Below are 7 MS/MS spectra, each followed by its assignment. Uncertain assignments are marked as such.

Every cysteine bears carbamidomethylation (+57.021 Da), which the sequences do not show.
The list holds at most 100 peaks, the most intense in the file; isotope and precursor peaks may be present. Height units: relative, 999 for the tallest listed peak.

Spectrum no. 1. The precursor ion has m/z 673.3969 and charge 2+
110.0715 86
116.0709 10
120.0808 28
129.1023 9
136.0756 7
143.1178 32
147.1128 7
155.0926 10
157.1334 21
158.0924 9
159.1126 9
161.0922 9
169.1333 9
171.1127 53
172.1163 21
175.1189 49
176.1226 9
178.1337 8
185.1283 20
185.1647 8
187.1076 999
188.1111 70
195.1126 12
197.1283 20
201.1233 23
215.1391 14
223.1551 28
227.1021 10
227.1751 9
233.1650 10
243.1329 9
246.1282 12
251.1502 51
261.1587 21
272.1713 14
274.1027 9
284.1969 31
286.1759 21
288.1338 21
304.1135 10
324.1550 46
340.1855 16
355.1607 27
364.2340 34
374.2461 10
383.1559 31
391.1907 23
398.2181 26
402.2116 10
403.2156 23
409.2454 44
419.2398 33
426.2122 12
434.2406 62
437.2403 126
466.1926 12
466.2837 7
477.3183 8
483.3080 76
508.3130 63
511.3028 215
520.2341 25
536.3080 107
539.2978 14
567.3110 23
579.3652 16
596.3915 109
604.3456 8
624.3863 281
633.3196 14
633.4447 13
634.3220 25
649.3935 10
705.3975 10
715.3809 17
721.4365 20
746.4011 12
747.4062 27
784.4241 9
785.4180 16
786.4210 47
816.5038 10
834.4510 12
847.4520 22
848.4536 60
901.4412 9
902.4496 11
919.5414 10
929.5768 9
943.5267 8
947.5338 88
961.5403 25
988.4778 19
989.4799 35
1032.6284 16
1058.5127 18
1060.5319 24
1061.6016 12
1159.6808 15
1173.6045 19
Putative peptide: IFLHLPPEIVPA (confidence 99%)
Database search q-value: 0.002
Fragment matches: y2 +PA at 187.11 | y3 +V at 286.18 | b2 +IF at 261.16 | b3 +L at 374.25 | b4 +H at 511.30 | b5 +L at 624.39 | b6 +P at 721.44 | b8 +PE at 947.53 | b10 +IV at 1159.68 | a2 at 233.17 | a4 at 483.31 | a5 at 596.39 | a8 at 919.54 | VP-CO internal at 169.13 | PP internal at 195.11 | VP internal at 197.13 | EI-CO internal at 215.14 | LH-CO internal at 223.16 | PE internal at 227.10 | EI internal at 243.13 | LH internal at 251.15 | PPE internal at 324.16 | PEI internal at 340.19 | LHL internal at 364.23 | FLH internal at 398.22 | LPPE internal at 437.24 | PPEIV internal at 536.31 | immonium H at 110.07 | immonium F at 120.08 | y2 iso1 at 188.11

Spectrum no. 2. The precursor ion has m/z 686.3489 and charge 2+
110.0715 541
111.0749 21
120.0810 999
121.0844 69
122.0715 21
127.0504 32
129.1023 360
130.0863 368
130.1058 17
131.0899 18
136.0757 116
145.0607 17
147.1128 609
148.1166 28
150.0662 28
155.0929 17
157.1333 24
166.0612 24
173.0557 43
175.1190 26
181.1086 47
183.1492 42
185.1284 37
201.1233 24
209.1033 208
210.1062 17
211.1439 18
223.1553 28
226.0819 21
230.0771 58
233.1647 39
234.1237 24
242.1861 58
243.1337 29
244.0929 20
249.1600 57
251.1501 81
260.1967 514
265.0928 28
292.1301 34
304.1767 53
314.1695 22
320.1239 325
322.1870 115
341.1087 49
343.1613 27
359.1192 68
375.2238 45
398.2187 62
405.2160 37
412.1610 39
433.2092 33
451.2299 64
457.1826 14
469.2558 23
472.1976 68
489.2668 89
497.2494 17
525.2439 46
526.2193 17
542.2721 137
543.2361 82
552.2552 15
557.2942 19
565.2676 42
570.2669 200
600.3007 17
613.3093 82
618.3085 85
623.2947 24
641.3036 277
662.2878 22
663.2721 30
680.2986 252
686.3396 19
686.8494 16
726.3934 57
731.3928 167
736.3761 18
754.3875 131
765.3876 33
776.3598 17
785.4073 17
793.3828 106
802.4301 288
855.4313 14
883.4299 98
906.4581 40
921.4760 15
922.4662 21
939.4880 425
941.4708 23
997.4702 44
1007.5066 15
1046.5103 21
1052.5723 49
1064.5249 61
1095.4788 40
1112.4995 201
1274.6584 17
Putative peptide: GDFLHALENDIK (confidence 99%)
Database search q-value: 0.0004
Fragment matches: y1 +K at 147.11 | y2 +I at 260.20 | y3 +D at 375.22 | y4 +N at 489.27 | y5 +E at 618.31 | y6 +L at 731.39 | y7 +A at 802.43 | y8 +H at 939.49 | y9 +L at 1052.57 | b2 +GD at 173.06 | b3 +F at 320.12 | b4 +L at 433.21 | b5 +H at 570.27 | b6 +A at 641.30 | b7 +L at 754.39 | b8 +E at 883.43 | b9 +N at 997.47 | b10 +D at 1112.50 | y1-H2O at 129.10 | y1-NH3 at 130.09 | y2-H2O at 242.19 | y5-H2O at 600.30 | y7-NH3 at 785.41 | y8-H2O at 921.48 | y8-NH3 at 922.47 | b5-H2O at 552.26 | b6-H2O at 623.29 | b7-H2O at 736.38 | b10-NH3 at 1095.48 | a2 at 145.06 | a3 at 292.13 | a4 at 405.22 | a5 at 542.27 | a6 at 613.31 | a7 at 726.39 | a8 at 855.43 | AL-CO internal at 157.13 | HA-CO internal at 181.11 | AL internal at 185.13 | HA internal at 209.10 | LH-CO internal at 223.16 | EN-H2O internal at 226.08 | ND internal at 230.08 | LE internal at 243.13 | EN internal at 244.09 | LH internal at 251.15 | ALE internal at 314.17 | LHA internal at 322.19 | END-H2O internal at 341.11 | NDI internal at 343.16 | END internal at 359.12 | FLH internal at 398.22 | HALE internal at 451.23 | FLHA internal at 469.26 | immonium H at 110.07 | immonium F at 120.08 | immonium H iso1 at 111.07 | immonium F iso1 at 121.08 | y1-H2O iso1 at 130.11 | y1-NH3 iso1 at 131.09 | y1 iso1 at 148.12 | HA internal iso1 at 210.11

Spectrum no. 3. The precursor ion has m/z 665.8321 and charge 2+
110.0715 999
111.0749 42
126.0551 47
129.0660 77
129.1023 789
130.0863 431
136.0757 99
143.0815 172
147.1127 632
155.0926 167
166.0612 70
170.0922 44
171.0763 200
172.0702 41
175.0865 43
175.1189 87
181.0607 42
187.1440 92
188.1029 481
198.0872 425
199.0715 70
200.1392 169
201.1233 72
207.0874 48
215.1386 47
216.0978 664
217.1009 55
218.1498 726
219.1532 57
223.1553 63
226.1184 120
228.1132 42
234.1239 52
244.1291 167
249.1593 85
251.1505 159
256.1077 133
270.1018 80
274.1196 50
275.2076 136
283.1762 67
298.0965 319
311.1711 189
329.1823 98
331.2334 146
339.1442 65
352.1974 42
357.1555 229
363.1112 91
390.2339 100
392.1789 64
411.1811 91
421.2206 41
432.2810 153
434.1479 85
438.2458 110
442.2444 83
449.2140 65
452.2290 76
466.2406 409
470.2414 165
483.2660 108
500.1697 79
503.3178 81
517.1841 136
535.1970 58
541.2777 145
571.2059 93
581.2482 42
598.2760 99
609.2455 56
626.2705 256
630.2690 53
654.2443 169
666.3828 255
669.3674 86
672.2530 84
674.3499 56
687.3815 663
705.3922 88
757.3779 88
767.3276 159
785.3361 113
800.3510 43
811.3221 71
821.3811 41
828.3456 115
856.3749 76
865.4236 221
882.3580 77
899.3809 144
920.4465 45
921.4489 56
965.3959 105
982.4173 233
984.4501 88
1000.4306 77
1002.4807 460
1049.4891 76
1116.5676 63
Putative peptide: NTIHCW[+15.9949]ATIAK (confidence 90%)
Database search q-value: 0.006; Protein: ADP/ATP translocase (LOC118279039, A0A2H1WC32); Taxon: Spodoptera frugiperda
Fragment matches: y1 +K at 147.11 | y2 +A at 218.15 | y3 +I at 331.23 | y4 +T at 432.28 | y5 +A at 503.32 | y6 +W[+15.9949] at 705.39 | y7 +C at 865.42 | y8 +H at 1002.48 | b2 +NT at 216.10 | b3 +I at 329.18 | b4 +H at 466.24 | b5 +C at 626.27 | b6 +W[+15.9949] at 828.35 | b7 +A at 899.38 | b8 +T at 1000.43 | y1-H2O at 129.10 | y1-NH3 at 130.09 | y2-H2O at 200.14 | y2-NH3 at 201.12 | y6-H2O at 687.38 | b2-H2O at 198.09 | b2-NH3 at 199.07 | b3-H2O at 311.17 | b4-NH3 at 449.21 | b5-NH3 at 609.25 | b6-NH3 at 811.32 | b7-NH3 at 882.36 | b8-H2O at 982.42 | a2 at 188.10 | a4 at 438.25 | a5 at 598.28 | a6 at 800.35 | TI-CO internal at 187.14 | TI internal at 215.14 | IH-CO internal at 223.16 | IH internal at 251.15 | HC-CO internal at 270.10 | W[+15.9949]A internal at 274.12 | HC internal at 298.10 | TIH internal at 352.20 | CW[+15.9949] internal at 363.11 | IHC internal at 411.18 | CW[+15.9949]A internal at 434.15 | HCW[+15.9949] internal at 500.17 | CW[+15.9949]AT internal at 535.20 | HCW[+15.9949]A internal at 571.21 | immonium H at 110.07 | immonium H iso1 at 111.07 | b2 iso1 at 217.10 | y2 iso1 at 219.15

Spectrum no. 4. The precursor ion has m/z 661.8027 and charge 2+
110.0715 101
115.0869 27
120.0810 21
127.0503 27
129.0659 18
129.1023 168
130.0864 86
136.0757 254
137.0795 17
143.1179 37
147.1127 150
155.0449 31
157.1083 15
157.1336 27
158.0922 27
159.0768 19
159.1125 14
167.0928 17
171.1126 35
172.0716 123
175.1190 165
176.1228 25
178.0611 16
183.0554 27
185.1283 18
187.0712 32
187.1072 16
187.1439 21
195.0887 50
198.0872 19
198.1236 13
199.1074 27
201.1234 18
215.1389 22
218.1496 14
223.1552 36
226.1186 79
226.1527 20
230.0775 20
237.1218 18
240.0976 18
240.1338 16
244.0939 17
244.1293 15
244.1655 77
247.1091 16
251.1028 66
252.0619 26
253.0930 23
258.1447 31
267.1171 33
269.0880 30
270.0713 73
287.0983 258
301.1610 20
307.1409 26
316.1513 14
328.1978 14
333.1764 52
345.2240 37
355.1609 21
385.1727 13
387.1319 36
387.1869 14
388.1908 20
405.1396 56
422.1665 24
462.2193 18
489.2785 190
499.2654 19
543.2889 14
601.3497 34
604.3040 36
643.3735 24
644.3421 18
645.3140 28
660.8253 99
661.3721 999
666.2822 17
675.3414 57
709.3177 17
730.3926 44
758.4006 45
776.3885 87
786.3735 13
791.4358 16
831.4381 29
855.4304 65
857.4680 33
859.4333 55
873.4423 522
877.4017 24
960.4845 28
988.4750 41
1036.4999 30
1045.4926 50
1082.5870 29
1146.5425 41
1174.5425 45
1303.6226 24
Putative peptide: GNDYPTADGTGVR (confidence 99%)
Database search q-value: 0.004
Fragment matches: y1 +R at 175.12 | y5 at 489.28 | y6 +D at 604.30 | y7 +A at 675.34 | y8 +T at 776.39 | y9 +P at 873.44 | y10 +Y at 1036.50 | b2 +GN at 172.07 | b3 +D at 287.10 | y1-H2O at 157.11 | y1-NH3 at 158.09 | y9-H2O at 855.43 | b2-NH3 at 155.04 | b3-H2O at 269.09 | b3-NH3 at 270.07 | GT internal at 159.08 | PT-CO internal at 171.11 | AD internal at 187.07 | PT internal at 199.11 | ND internal at 230.08 | TGV-H2O internal at 240.13 | ADG internal at 244.09 | TGV internal at 258.14 | PTAD internal at 385.17 | immonium Y at 136.08 | immonium Y iso1 at 137.08 | y1 iso1 at 176.12

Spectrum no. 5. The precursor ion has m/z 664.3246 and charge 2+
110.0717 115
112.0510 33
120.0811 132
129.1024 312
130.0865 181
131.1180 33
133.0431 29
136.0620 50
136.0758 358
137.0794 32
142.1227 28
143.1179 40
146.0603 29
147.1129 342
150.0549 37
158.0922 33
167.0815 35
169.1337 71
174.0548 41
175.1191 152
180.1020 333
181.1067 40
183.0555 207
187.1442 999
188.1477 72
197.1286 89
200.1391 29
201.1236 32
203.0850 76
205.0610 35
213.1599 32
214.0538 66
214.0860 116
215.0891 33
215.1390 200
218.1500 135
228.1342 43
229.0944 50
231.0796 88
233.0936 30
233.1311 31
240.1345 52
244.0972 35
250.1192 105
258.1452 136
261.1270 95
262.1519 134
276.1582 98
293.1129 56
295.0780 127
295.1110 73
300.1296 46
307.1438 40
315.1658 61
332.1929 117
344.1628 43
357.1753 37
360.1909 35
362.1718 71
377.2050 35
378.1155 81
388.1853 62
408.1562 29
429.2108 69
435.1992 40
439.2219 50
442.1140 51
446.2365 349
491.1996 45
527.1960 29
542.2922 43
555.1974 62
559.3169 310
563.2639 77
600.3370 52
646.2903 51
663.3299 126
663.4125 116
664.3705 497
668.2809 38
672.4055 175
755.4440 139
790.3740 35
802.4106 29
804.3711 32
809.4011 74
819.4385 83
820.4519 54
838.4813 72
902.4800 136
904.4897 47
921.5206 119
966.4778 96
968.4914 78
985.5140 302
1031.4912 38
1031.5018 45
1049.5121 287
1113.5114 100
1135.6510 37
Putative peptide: TIM[+15.9949]MM[+31.9898]IINNAK (confidence 60%) / TIM[+15.9949]M[+31.9898]MIINNAK (confidence 20%) / TIMM[+31.9898]M[+15.9949]IINNAK (confidence 10%)
These differ only in where the modification sits.
Fragment matches for the first candidate: y1 +K at 147.11 | y2 +A at 218.15 | y3 +N at 332.19 | y4 +N at 446.24 | y5 +I at 559.32 | y6 +I at 672.41 | y8 +MM[+31.9898] at 966.48 | y9 +M[+15.9949] at 1113.51 | b2 +TI at 215.14 | b3 +M[+15.9949] at 362.17 | y1-H2O at 129.10 | y1-NH3 at 130.09 | y2-H2O at 200.14 | y2-NH3 at 201.12 | y3-NH3 at 315.17 | y4-NH3 at 429.21 | y5-NH3 at 542.29 | y9-CH4SO at 1049.51 | b2-H2O at 197.13 | b3-H2O at 344.16 | a2 at 187.14 | NNA internal at 300.13 | M[+15.9949]MM[+31.9898] internal at 442.11 | IM[+15.9949]MM[+31.9898] internal at 555.20 | a2 iso1 at 188.15

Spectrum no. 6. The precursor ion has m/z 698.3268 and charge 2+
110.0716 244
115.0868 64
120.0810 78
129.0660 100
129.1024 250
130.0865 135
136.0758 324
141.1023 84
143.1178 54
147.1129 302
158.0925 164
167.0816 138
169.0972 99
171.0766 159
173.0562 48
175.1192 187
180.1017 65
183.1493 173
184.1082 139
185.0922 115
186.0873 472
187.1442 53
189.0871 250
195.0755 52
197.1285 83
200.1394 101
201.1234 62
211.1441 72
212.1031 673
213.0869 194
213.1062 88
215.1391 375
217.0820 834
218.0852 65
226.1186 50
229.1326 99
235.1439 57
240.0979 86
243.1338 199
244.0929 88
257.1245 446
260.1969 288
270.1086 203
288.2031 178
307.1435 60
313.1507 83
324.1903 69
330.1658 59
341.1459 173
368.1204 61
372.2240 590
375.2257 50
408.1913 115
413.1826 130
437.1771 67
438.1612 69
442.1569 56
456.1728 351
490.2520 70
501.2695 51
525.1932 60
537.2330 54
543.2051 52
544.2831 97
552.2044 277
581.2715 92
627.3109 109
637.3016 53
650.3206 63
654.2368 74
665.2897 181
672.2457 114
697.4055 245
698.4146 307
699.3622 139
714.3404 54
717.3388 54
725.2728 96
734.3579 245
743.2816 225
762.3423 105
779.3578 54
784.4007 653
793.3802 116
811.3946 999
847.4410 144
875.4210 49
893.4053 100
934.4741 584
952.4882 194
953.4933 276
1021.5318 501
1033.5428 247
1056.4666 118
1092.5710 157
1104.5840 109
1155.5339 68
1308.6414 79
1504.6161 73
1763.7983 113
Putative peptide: DDPNPAPWEPGAK isolated at M+2 (confidence 98%)
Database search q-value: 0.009
Fragment matches: y1 +K at 147.11 | y4 +PGA at 372.22 | y5 +E at 501.27 | y7 +PW at 784.40 | y9 +PA at 952.49 | b4 at 442.16 | y1-H2O at 129.10 | y1-NH3 at 130.09 | y2-H2O at 200.14 | y2-NH3 at 201.12 | y9-H2O at 934.47 | y9 iso1 at 953.49

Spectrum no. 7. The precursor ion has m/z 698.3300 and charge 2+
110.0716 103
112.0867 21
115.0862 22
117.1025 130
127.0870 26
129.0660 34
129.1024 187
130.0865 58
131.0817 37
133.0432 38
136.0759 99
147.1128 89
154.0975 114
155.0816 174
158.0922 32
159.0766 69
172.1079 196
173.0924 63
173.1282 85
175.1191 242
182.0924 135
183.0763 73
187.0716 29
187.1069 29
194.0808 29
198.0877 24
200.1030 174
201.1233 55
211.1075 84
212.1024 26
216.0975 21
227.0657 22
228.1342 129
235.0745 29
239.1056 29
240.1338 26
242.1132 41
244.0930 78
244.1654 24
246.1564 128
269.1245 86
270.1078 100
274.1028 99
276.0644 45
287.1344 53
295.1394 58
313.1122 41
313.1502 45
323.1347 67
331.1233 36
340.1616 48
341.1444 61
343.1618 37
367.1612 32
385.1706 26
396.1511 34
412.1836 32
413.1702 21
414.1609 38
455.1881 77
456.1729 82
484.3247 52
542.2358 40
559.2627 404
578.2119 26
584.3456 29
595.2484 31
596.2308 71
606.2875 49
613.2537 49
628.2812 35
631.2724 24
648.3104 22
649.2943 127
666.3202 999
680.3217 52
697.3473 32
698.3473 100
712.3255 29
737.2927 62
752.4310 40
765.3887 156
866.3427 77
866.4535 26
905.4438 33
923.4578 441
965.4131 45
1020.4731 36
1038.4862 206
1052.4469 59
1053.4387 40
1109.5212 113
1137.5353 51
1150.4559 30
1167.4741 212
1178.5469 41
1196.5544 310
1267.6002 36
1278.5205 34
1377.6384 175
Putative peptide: QASAN[+0.9840]GTVPGSSYR (confidence 99%)
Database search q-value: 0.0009
Fragment matches: y1 +R at 175.12 | y6 at 666.32 | y7 +V at 765.39 | y9 +GT at 923.46 | y10 +N[+0.9840] at 1038.49 | y11 +A at 1109.52 | y12 +S at 1196.55 | y13 +A at 1267.60 | b2 +QA at 200.10 | b3 +S at 287.13 | b7 at 631.27 | y1-NH3 at 158.09 | y6-H2O at 648.31 | y6-NH3 at 649.29 | y9-H2O at 905.44 | y10-H2O at 1020.47 | y12-H2O at 1178.55 | b2-H2O at 182.09 | b2-NH3 at 183.08 | b3-H2O at 269.12 | b3-NH3 at 270.11 | b4-H2O at 340.16 | b4-NH3 at 341.14 | b5-H2O at 455.19 | b5-NH3 at 456.17 | b7-H2O at 613.25 | b8-H2O at 712.33 | a2 at 172.11 | PG-CO internal at 127.09 | AS-CO internal at 131.08 | PG internal at 155.08 | AS internal at 159.08 | TV-CO internal at 173.13 | AN[+0.9840] internal at 187.07 | TV internal at 201.12 | PGS internal at 242.11 | AN[+0.9840]G internal at 244.09 | SAN[+0.9840] internal at 274.10 | SAN[+0.9840]G internal at 331.12 | immonium R-NH3 at 112.09 | immonium Y at 136.08

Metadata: The study covers Spodoptera frugiperda and Trichoplusia ni. The digesting enzyme was trypsin. Note that fragments of known charge are reported as if singly charged.